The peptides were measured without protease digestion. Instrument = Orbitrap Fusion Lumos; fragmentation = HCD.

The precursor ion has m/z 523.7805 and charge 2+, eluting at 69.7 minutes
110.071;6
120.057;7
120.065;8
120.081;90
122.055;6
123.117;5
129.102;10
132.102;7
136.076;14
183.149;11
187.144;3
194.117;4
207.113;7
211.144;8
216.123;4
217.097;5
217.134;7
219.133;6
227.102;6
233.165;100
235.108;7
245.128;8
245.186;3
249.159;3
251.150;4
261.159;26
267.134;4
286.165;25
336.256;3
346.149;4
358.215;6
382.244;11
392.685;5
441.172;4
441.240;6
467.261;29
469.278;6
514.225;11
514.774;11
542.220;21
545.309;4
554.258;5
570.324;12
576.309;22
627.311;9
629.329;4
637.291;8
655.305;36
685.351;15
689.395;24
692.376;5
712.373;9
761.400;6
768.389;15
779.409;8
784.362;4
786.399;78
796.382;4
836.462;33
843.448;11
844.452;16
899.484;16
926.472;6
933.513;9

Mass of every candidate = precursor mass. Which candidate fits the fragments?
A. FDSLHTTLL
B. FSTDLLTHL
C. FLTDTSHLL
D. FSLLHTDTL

Answer: C (FLTDTSHLL). In terms of matched b and y ions, the counts are 3 for A, 3 for B, 9 for C and 3 for D.

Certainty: 99%
Fragment ions:
110.071 immonium H
120.081 immonium F
132.102 y1
233.165 a2
245.186 y2
251.150 internal HL
261.159 b2
382.244 y3
392.685 b7-H2O²⁺
441.172 internal DTSH
441.240 y8-H2O²⁺
469.278 y4
514.774 precursor-H2O²⁺
570.324 y5
685.351 y6
768.389 y7-H2O
784.362 b7-H2O
786.399 y7
899.484 y8